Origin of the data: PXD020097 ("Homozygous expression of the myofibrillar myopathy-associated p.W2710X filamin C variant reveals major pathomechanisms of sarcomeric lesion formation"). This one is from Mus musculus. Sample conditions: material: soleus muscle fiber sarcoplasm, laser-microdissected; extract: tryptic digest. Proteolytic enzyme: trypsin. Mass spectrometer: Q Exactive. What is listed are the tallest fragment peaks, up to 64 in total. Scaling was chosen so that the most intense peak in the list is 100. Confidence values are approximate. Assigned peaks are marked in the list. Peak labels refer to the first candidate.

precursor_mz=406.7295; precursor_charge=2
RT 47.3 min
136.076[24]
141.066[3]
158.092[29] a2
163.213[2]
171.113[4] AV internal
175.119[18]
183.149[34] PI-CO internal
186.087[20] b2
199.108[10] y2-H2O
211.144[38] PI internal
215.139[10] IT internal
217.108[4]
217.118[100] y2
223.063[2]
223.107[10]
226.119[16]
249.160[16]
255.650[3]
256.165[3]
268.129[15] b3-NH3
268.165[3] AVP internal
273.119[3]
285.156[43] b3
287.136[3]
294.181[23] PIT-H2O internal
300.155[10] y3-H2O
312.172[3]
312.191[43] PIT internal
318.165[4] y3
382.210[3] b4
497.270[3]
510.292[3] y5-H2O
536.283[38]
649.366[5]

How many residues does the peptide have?
Residue count: 8.

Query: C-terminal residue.
T (threonine).

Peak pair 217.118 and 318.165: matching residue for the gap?
The step is 101.047; threonine (T) has residue mass 101.048 and matches it.

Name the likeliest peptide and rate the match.
NAVPITPT (prob. 99%)

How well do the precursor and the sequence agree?
m/z calculated: 406.7293. Resulting error: +0.6 ppm.

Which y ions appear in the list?
y2 and y3.